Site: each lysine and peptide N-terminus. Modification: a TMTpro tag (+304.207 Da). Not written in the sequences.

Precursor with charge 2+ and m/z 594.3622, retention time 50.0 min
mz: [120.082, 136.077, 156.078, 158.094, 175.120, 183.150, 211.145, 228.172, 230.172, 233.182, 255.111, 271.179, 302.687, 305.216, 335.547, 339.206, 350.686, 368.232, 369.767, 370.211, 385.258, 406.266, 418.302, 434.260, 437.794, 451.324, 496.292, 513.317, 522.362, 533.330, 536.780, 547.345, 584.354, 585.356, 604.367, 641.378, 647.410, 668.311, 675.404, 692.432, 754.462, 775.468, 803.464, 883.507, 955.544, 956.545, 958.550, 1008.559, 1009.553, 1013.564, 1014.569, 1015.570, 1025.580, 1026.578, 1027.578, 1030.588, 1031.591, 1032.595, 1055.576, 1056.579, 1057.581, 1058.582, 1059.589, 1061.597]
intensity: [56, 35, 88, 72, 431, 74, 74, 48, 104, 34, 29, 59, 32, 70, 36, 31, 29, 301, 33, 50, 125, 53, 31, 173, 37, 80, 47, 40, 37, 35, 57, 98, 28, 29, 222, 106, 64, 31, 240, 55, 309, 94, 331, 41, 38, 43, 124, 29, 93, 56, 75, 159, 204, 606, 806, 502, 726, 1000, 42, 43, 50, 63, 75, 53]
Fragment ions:
175.120 → y1
803.464 → b5
754.462 → y7
368.232 → y3-NH3
675.404 → b4
604.367 → b3
434.260 → b1
385.258 → y3
641.378 → y6
547.345 → b2
775.468 → a5
158.094 → y1-NH3
305.216 → intact tag
647.410 → a4
271.179 → y2-NH3
406.266 → a1
370.211 → int. IGAQ
496.292 → y4-NH3
513.317 → y4
339.206 → int. QPL
585.356 → p-H2O++
584.354 → y5
Leading candidate: EIGAQPLR, almost certain, 99%
PTMs: only the fixed ones; Molecular formula: C46[13C]7H91N13[15N]2O15; Calculated mass: 1186.6995 Da; Backbone bonds with an ion: 6 of 7; Organism: Mus musculus; Precursor neutral mass: 1186.710 Da

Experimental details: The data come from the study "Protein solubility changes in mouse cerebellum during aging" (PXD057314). Sample from Mus musculus. Sample details: run type: fraction series; material: cerebellum; fraction: 54. Enzymatic digestion was performed using trypsin. Instrument and fragmentation method: Orbitrap Exploris 480, HCD.